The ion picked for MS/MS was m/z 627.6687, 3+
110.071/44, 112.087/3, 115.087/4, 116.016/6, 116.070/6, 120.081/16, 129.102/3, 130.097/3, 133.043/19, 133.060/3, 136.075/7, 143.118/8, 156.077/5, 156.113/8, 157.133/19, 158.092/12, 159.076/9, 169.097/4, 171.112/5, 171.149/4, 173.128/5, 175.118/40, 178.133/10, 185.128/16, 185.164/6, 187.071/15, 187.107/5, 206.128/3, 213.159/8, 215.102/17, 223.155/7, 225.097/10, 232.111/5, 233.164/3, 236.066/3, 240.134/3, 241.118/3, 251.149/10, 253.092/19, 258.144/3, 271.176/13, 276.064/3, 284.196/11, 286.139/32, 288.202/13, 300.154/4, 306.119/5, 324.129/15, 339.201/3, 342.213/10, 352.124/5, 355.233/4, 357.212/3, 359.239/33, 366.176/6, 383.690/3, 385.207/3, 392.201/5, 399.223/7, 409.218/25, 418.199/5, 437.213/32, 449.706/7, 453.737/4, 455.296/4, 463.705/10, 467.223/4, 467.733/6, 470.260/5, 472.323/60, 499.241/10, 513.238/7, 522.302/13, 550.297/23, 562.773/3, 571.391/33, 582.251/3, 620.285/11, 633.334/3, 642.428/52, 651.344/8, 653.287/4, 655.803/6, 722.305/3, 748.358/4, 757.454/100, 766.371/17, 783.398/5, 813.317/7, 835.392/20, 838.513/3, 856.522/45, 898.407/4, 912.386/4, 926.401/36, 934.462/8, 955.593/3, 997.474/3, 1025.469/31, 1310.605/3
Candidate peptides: {"LADHITDC(+57.02)VVDAVLAIR": "near certain"}
Mods: carbamidomethylation on C8; Elemental formula: C81H137N23O26S; Monoisotopic mass: 1879.9826 Da; Matched intensity: 82%; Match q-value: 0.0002; Source protein: BMA-CCT-6, isoform a (bma-cct-6, A0A0K0IYN9); Residues: 164-180; Protein's organism: Brugia malayi
Fragment annotation: {"110.07": "immonium H", "112.09": "immonium R-NH3", "133.04": "immonium C(cam)", "143.12": "internal-AV-CO", "157.13": "a2", "158.09": "y1-NH3", "159.08": "internal-AD-CO", "171.11": "internal-AV", "175.12": "y1", "185.13": "b2", "185.16": "internal-VL-CO", "187.07": "internal-AD", "187.11": "internal-VD-CO", "213.16": "internal-VL", "215.10": "internal-VD", "223.16": "internal-HI-CO", "225.10": "internal-DH-CO", "251.15": "internal-HI", "253.09": "internal-DH", "271.18": "y2-NH3", "276.06": "internal-DC(+57.02)", "284.20": "internal-AVL", "286.14": "internal-VDA", "288.20": "y2", "300.15": "b3", "324.13": "internal-ADH", "342.21": "y3-NH3", "355.23": "internal-AVLA", "359.24": "y3", "366.18": "internal-DHI", "383.69": "b7^2", "385.21": "internal-VVDA", "399.22": "internal-DAVL", "409.22": "a4", "437.21": "b4", "455.30": "y4-NH3", "463.71": "b8^2", "467.22": "internal-DHIT", "472.32": "y4", "513.24": "b9^2", "522.30": "a5", "550.30": "b5", "562.77": "b10^2", "571.39": "y5", "620.29": "b11^2", "633.33": "b6-H2O", "642.43": "y6", "651.34": "b6", "655.80": "b12^2", "748.36": "b7-H2O", "757.45": "y7", "766.37": "b7", "838.51": "y8-H2O", "856.52": "y8", "898.41": "a8", "926.40": "b8", "955.59": "y9", "997.47": "a9", "1025.47": "b9", "1310.61": "b12"}

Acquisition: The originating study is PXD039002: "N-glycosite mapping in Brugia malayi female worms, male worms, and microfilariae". Material from Brugia malayi was analysed. Conditions of this sample: material: microfilariae; time: microfilariae; treatment: PNGase F deglycosylation in 18O water; extract: total tryptic peptides (no enrichment). The proteins had been digested by trypsin. Instrument and fragmentation method: Q Exactive, HCD.